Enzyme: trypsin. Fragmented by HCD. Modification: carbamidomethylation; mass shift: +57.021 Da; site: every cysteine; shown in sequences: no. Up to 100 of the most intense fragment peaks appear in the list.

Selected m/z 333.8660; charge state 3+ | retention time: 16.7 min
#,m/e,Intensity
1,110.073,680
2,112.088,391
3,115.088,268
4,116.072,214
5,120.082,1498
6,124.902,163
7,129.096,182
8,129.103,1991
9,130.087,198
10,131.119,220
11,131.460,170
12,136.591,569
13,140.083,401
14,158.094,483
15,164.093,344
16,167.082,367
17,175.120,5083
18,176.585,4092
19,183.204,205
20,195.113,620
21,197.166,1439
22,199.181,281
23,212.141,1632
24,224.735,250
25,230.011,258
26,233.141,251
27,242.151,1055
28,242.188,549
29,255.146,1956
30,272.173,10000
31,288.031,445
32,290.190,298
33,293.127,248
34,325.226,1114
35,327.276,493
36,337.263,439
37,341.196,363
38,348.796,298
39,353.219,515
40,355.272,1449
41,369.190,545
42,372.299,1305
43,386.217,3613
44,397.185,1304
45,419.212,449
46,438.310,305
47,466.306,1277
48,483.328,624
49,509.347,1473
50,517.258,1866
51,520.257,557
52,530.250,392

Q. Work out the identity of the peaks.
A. immonium R-NH3 (112.088); y2 2+ (136.591); y1-NH3 (158.094); y1 (175.120); LQ internal (242.151); b2 (242.188); y2-NH3 (255.146); y2 (272.173); a3 (327.276); b3-H2O (337.263); b3 (355.272); y3-NH3 (369.190); y3 (386.217); b4-NH3 (466.306); b4 (483.328); y4 (517.258)

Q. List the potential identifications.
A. KILQMNPR
Confidence: 0.99

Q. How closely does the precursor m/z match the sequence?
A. The error is +6.6 ppm relative to the theoretical m/z of 333.8638.